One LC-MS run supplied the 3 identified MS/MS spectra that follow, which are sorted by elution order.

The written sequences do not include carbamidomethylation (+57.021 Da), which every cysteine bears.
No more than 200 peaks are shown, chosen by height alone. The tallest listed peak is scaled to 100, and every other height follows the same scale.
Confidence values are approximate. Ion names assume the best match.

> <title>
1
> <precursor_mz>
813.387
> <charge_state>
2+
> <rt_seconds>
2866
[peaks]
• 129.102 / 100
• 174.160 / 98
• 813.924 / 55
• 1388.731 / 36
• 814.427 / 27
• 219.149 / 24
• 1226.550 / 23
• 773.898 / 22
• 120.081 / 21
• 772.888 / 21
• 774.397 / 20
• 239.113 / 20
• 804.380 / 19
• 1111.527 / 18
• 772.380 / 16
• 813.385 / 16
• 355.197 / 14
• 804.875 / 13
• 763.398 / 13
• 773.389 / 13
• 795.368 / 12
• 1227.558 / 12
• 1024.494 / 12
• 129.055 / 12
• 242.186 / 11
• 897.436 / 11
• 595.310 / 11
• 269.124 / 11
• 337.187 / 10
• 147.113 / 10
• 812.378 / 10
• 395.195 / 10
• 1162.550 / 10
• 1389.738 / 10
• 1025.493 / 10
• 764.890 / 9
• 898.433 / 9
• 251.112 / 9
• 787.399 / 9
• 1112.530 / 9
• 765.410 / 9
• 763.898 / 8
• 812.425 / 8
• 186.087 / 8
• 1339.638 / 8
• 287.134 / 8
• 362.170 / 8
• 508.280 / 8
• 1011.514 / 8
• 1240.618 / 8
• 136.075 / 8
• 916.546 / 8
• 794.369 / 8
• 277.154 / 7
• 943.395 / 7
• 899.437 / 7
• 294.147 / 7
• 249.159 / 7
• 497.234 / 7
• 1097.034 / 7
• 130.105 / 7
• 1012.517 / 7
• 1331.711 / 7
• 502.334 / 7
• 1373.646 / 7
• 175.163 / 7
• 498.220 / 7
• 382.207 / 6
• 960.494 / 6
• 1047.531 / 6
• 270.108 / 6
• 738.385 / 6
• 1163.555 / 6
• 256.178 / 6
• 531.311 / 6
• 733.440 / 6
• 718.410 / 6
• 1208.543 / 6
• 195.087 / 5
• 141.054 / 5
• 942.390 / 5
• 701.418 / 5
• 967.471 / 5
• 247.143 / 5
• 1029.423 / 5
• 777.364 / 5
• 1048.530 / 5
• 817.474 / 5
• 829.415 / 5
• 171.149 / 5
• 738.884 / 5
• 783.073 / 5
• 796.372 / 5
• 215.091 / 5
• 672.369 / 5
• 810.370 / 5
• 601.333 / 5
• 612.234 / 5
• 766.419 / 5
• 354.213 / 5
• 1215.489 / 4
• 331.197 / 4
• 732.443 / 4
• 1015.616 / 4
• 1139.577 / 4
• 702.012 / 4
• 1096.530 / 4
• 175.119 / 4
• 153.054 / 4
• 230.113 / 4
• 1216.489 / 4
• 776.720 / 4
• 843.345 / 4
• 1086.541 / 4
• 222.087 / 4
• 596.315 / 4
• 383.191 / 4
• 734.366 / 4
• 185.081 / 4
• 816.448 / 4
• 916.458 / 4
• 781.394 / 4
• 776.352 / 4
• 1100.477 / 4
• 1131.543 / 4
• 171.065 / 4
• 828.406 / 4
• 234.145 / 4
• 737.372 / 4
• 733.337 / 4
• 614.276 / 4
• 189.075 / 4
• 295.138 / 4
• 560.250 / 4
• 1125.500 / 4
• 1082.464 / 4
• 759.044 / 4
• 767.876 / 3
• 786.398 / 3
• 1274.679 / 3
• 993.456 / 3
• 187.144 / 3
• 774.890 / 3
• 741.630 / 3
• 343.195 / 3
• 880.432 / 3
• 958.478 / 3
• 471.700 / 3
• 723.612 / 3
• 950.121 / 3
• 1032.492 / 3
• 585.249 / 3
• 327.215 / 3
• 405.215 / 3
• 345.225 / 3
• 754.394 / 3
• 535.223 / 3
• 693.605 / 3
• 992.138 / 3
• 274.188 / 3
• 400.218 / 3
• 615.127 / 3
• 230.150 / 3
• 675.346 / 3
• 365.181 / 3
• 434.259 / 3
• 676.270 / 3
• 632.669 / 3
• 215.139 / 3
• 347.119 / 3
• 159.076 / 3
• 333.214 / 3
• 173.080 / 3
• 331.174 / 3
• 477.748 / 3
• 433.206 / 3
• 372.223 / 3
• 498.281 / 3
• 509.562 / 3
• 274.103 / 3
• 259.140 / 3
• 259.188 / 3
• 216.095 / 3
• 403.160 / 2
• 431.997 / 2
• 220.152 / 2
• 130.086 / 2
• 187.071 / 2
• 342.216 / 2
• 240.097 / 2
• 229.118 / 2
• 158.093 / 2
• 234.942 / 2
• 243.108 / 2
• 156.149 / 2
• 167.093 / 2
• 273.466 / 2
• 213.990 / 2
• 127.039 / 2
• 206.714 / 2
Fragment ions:
m/z 147.113: y1+
m/z 294.147: y2+
m/z 395.195: y3+
m/z 508.280: y4+
m/z 595.310: y5+
m/z 765.410: y7+
m/z 967.471: y9+
m/z 1024.494: y10+
m/z 1111.527: y11+
m/z 1226.550: y12+
m/z 1339.638: y13+
m/z 186.087: b2+
m/z 287.134: b3+
m/z 400.218: b4+
m/z 129.102: y1-H2O+
m/z 130.086: y1-NH3+
m/z 230.150: y2-CH4SO+
m/z 331.197: y3-CH4SO+
m/z 531.311: y5-CH4SO+
m/z 701.418: y7-CH4SO+
m/z 816.448: y8-CH4SO+
m/z 960.494: y10-CH4SO+
m/z 1047.531: y11-CH4SO+
m/z 1162.550: y12-CH4SO+
m/z 1208.543: y12-H2O+
m/z 269.124: b3-H2O+
m/z 270.108: b3-NH3+
m/z 382.207: b4-H2O+
m/z 383.191: b4-NH3+
m/z 497.234: b5-H2O+
m/z 498.220: b5-NH3+
m/z 585.249: b6-NH3+
m/z 843.345: b9-H2O+
m/z 1100.477: b12-H2O+
m/z 158.093: a2+
m/z 259.140: a3+
m/z 372.223: a4+
m/z 804.380: precursor-H2O++
m/z 813.385: precursor++
m/z 347.119: internal-DSGS
m/z 130.105: y1-H2O+ isotope
m/z 596.315: y5+ isotope
m/z 766.419: y7+ isotope
m/z 1025.493: y10+ isotope
m/z 1048.530: y11-CH4SO+ isotope
m/z 1112.530: y11+ isotope
m/z 1163.555: y12-CH4SO+ isotope
m/z 1227.558: y12+ isotope
Best hit: QGTIDSGSN(deam)GLSLTM(ox)K (0.98)
Elemental formula: C65H112N18O28S; Measured neutral mass: 1624.759 Da

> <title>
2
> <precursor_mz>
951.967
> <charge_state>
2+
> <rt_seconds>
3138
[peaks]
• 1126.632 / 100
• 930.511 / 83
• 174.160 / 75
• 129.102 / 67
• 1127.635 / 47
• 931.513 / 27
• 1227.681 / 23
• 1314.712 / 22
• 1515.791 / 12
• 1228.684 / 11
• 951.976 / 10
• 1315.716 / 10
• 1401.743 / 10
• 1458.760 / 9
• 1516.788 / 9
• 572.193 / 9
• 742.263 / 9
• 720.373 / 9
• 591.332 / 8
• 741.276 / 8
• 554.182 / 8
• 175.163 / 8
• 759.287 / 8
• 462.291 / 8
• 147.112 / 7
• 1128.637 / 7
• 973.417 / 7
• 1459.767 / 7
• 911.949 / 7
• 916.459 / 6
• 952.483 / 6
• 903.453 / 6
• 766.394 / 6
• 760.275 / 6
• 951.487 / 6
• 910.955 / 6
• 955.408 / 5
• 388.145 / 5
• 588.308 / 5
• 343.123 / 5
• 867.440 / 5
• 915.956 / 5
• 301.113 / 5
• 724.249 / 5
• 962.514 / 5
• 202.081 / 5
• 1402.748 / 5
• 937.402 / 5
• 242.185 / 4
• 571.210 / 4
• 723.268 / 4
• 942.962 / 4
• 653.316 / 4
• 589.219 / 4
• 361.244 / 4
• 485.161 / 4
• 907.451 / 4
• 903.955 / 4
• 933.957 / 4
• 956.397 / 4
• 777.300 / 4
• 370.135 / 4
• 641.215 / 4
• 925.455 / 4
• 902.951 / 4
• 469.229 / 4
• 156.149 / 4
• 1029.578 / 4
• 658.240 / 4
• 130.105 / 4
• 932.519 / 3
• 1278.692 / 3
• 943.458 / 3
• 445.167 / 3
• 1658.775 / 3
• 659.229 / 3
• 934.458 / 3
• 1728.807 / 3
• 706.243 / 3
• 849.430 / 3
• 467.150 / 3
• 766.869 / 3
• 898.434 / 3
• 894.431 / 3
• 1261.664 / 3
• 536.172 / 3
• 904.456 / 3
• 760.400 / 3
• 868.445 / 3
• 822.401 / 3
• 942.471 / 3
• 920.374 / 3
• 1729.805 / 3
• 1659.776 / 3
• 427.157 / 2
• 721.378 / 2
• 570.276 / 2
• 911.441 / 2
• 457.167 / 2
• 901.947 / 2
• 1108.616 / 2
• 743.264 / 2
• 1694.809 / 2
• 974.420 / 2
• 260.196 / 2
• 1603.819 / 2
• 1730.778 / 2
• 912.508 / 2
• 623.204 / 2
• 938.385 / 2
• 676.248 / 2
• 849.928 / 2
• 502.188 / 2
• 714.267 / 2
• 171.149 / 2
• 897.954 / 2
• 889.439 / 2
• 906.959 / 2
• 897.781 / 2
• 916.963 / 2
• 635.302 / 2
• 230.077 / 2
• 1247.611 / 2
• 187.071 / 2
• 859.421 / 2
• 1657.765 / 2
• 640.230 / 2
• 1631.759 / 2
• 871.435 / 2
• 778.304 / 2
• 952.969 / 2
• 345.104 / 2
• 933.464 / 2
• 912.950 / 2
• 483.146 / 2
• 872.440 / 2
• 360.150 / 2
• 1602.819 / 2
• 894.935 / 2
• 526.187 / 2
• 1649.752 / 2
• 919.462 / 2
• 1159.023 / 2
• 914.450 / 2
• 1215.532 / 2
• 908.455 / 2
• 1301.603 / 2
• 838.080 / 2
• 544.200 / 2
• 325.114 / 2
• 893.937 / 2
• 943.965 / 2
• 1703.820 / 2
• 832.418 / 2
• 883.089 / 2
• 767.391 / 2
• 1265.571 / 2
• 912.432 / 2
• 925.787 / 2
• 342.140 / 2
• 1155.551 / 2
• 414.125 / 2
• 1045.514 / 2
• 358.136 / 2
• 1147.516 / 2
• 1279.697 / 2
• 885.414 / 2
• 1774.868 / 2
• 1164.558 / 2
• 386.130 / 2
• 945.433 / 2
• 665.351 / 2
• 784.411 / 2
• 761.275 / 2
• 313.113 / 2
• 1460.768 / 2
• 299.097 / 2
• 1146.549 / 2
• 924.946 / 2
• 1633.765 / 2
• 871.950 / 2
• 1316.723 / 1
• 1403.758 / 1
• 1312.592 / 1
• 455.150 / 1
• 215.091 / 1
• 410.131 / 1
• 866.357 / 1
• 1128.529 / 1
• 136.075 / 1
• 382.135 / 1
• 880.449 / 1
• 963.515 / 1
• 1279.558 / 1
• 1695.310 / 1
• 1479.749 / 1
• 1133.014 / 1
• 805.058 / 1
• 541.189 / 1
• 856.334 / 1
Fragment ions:
m/z 147.112: y1+
m/z 260.196: y2+
m/z 361.244: y3+
m/z 462.291: y4+
m/z 591.332: y5+
m/z 720.373: y6+
m/z 930.511: y8+
m/z 1029.578: y9+
m/z 1126.632: y10+
m/z 1227.681: y11+
m/z 1314.712: y12+
m/z 1401.743: y13+
m/z 1458.760: y14+
m/z 1515.791: y15+
m/z 1602.819: y16+
m/z 187.071: b2+
m/z 301.113: b3+
m/z 388.145: b4+
m/z 445.167: b5+
m/z 502.188: b6+
m/z 589.219: b7+
m/z 676.248: b8+
m/z 777.300: b9+
m/z 973.417: b11+
m/z 1312.592: b14+
m/z 129.102: y1-H2O+
m/z 242.185: y2-H2O+
m/z 912.508: y8-H2O+
m/z 1108.616: y10-H2O+
m/z 370.135: b4-H2O+
m/z 427.157: b5-H2O+
m/z 485.161: b6-NH3+
m/z 571.210: b7-H2O+
m/z 572.193: b7-NH3+
m/z 658.240: b8-H2O+
m/z 659.229: b8-NH3+
m/z 759.287: b9-H2O+
m/z 760.275: b9-NH3+
m/z 856.334: b10-H2O+
m/z 955.408: b11-H2O+
m/z 956.397: b11-NH3+
m/z 360.150: a4+
m/z 942.962: precursor-H2O++
m/z 202.081: internal-NS
m/z 230.077: internal-DN
m/z 469.229: internal-PLEE
m/z 570.276: internal-PLEET
m/z 665.351: internal-PVPLEE
m/z 130.105: y1-H2O+ isotope
m/z 721.378: y6+ isotope
m/z 761.275: b9-NH3+ isotope
m/z 778.304: b9+ isotope
m/z 931.513: y8+ isotope
m/z 932.519: y8+ 2nd isotope
m/z 943.458: precursor-H2O++ isotope
m/z 943.965: precursor-H2O++ 2nd isotope
m/z 974.420: b11+ isotope
m/z 1127.635: y10+ isotope
m/z 1128.637: y10+ 2nd isotope
m/z 1228.684: y11+ isotope
m/z 1315.716: y12+ isotope
m/z 1316.723: y12+ 2nd isotope
m/z 1402.748: y13+ isotope
m/z 1403.758: y13+ 2nd isotope
m/z 1459.767: y14+ isotope
m/z 1460.768: y14+ 2nd isotope
m/z 1516.788: y15+ isotope
m/z 1603.819: y16+ isotope
Best hit: ADNSGGSSTPVPLEETTIK (0.99)
Elemental formula: C79H131N21O33; Measured neutral mass: 1901.919 Da; Cleavage: one end was not made by the enzyme

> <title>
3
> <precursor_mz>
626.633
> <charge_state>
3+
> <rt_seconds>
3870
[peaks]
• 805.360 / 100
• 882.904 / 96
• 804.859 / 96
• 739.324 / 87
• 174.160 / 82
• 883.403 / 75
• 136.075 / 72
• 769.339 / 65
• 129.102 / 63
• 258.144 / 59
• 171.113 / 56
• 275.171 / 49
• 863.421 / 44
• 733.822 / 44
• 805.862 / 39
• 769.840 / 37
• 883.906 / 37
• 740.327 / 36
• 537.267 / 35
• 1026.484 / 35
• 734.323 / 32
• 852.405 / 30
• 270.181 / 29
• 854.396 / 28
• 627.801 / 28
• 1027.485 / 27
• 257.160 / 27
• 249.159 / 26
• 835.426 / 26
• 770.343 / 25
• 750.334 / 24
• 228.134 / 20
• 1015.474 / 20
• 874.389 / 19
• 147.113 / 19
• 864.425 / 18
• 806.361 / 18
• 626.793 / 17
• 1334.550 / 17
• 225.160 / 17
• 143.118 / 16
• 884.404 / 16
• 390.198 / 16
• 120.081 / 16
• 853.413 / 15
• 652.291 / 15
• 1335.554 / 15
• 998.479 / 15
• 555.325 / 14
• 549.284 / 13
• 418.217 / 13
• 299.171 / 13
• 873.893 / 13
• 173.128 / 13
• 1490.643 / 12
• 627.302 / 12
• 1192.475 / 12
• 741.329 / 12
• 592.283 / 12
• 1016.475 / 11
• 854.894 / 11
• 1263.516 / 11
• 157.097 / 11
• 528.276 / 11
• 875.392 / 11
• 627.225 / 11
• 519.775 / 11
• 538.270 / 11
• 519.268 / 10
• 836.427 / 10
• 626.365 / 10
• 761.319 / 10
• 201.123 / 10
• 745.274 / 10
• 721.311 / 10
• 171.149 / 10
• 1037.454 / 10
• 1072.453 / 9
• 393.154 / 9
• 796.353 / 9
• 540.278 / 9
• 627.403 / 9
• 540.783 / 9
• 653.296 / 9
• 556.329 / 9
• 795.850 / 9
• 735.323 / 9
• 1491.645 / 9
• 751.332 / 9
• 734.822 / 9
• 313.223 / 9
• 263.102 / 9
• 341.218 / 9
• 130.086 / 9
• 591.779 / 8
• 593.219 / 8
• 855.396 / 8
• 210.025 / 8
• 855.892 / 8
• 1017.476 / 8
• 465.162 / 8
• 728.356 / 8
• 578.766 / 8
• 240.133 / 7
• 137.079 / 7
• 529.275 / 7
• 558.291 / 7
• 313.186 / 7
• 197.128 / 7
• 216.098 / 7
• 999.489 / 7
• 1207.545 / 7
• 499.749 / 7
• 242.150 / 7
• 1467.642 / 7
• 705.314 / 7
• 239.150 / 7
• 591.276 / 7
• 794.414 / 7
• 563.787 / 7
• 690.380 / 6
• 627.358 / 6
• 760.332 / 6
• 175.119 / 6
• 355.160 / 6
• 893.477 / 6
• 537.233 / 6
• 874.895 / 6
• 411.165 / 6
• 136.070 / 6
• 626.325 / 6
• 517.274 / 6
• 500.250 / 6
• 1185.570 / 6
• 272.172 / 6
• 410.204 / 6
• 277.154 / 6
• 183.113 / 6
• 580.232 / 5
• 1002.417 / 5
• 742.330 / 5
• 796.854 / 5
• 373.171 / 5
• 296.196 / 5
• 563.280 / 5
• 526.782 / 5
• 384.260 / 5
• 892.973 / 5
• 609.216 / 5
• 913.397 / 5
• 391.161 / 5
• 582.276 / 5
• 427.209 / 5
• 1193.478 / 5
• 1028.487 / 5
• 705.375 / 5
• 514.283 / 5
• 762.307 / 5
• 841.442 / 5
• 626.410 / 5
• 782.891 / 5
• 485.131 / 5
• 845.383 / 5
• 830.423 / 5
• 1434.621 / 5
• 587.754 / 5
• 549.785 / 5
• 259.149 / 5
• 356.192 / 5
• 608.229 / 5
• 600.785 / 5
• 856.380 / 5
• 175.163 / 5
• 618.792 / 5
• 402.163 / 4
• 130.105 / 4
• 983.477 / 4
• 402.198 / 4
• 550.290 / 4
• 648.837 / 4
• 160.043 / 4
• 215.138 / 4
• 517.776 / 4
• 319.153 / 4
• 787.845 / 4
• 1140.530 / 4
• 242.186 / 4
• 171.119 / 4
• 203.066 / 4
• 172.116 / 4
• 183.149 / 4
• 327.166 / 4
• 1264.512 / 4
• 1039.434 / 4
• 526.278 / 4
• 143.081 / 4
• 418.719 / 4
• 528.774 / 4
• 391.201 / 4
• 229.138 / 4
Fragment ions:
m/z 147.113: y1+
m/z 275.171: y2+
m/z 390.198: y3+
m/z 537.267: y4+
m/z 652.291: y5+
m/z 739.324: y6+
m/z 852.405: y7+
m/z 1015.474: y8+
m/z 1185.570: y10+
m/z 705.314: y12++
m/z 733.822: y13++
m/z 769.339: y14++
m/z 804.859: y15++
m/z 854.396: y16++
m/z 882.904: y17++
m/z 171.113: b2+
m/z 270.181: b3+
m/z 341.218: b4+
m/z 750.334: b9+
m/z 863.421: b10+
m/z 1026.484: b11+
m/z 129.102: y1-H2O+
m/z 130.086: y1-NH3+
m/z 257.160: y2-H2O+
m/z 258.144: y2-NH3+
m/z 373.171: y3-NH3+
m/z 721.311: y6-H2O+
m/z 760.332: y14-H2O++
m/z 795.850: y15-H2O++
m/z 845.383: y16-H2O++
m/z 873.893: y17-H2O++
m/z 874.389: y17-NH3++
m/z 143.118: a2+
m/z 242.186: a3+
m/z 313.223: a4+
m/z 835.426: a10+
m/z 143.081: internal-AA
m/z 157.097: internal-GV
m/z 173.128: internal-IS-CO
m/z 183.113: internal-IS-H2O
m/z 201.123: internal-IS
m/z 203.066: internal-SD
m/z 216.098: internal-AGS
m/z 228.134: internal-GVA
m/z 242.150: internal-VAA
m/z 249.159: internal-IY-CO
m/z 263.102: internal-DF
m/z 277.154: internal-IY
m/z 299.171: internal-GVAA
m/z 391.161: internal-FDQ
m/z 465.162: internal-SDFD
m/z 120.081: imm. F
m/z 136.075: imm. Y
m/z 130.105: y1-H2O+ isotope
m/z 137.079: imm. Y isotope
m/z 172.116: b2+ isotope
m/z 229.138: internal-GVA isotope
m/z 259.149: y2-NH3+ isotope
m/z 391.201: y3+ isotope
m/z 538.270: y4+ isotope
m/z 653.296: y5+ isotope
m/z 734.323: y13++ isotope
m/z 734.822: y13++ 2nd isotope
m/z 735.323: y13++ 3rd isotope
m/z 740.327: y6+ isotope
m/z 741.329: y6+ 2nd isotope
m/z 742.330: y6+ 3rd isotope
m/z 751.332: b9+ isotope
m/z 769.840: y14++ isotope
m/z 770.343: y14++ 2nd isotope
m/z 796.353: y15-H2O++ isotope
m/z 796.854: y15-H2O++ 2nd isotope
m/z 805.360: y15++ isotope
m/z 805.862: y15++ 2nd isotope
m/z 806.361: y15++ 3rd isotope
m/z 836.427: a10+ isotope
m/z 853.413: y7+ isotope
m/z 854.894: y16++ isotope
m/z 855.396: y16++ 2nd isotope
m/z 855.892: y16++ 3rd isotope
m/z 864.425: b10+ isotope
m/z 874.895: y17-NH3++ isotope
m/z 875.392: y17-NH3++ 2nd isotope
m/z 883.403: y17++ isotope
m/z 883.906: y17++ 2nd isotope
m/z 884.404: y17++ 3rd isotope
m/z 1016.475: y8+ isotope
m/z 1017.476: y8+ 2nd isotope
m/z 1027.485: b11+ isotope
m/z 1028.487: b11+ 2nd isotope
Best hit: IGVAAGSDGIYISDFDQK and a sodium ion in place of a proton (+21.982 Da), position not fixed by the fragments (0.90)
Measured neutral mass: 1876.877 Da

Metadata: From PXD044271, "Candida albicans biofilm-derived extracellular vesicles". Taxon: Candida albicans. Biofilm EVs (20 µg protein) lysed in SDS with sonication, TCA precipitated, SP3 bead cleanup, DTT/IAA, Trypsin/Lys-C digestion; nanoLC (PepMap C18) coupled to Q Exactive, data-dependent MS/MS, Mascot search against Swiss-Prot Fungi. The sample: strain: SC5314; material: biofilm-derived extracellular vesicles; medium: RPMI 1640 with HEPES; time: 48 h biofilm growth. For digestion, trypsin was used. The instrument was Q Exactive HF.